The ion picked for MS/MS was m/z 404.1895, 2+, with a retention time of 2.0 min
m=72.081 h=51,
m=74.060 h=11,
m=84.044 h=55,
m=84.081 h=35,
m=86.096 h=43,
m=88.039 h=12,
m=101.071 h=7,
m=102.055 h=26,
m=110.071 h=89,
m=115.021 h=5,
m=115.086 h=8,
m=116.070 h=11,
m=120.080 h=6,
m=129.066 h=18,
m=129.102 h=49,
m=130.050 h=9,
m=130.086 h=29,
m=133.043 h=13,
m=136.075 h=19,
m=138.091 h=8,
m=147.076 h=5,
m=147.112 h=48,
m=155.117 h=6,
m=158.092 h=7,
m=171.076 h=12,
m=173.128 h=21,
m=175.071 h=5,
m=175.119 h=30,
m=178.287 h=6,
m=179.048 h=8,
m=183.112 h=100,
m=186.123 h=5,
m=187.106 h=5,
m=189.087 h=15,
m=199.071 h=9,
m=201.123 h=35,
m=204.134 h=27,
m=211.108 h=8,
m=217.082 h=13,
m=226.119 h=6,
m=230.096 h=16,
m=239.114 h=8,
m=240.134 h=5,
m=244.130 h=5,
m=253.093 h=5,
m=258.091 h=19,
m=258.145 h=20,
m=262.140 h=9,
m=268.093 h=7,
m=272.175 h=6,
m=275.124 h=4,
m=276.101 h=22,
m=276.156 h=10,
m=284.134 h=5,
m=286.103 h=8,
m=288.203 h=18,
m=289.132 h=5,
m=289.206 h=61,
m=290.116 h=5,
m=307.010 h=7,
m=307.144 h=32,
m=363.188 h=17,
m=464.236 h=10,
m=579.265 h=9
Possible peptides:
1) EVDTSEK - firm
Elemental formula: C32H54N8O16; Mass error: -1.6 ppm; Explained intensity: 36%; Backbone bonds with an ion: 5 of 6; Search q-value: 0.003; Protein match: Nucleobindin-1 (NUCB1, Q02818); Residues: 440-446; Precursor neutral mass: 806.364 Da; Order taken from the database: E1-V2
Annotated peaks: V immonium = 72.081 | T immonium = 74.060 | E-H2O immonium = 84.044 | K-NH3 immonium = 84.081 | D immonium = 88.039 | a1 = 102.055 | y1-H2O = 129.102 | y1-NH3 = 130.086 | y1 = 147.112 | a2 = 201.123 | b2-H2O = 211.108 | y2-H2O = 258.145 | y2 = 276.156 | y3 = 363.188 | y4 = 464.236 | y5 = 579.265

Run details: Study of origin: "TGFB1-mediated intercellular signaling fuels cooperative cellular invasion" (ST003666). Derived from Homo sapiens. Sample details: material: conditioned medium; strain: follower subpopulation. The proteins underwent trypsin digestion. Fragmentation: HCD; instrument: Thermo Orbitrap Fusion Lumos Tribrid.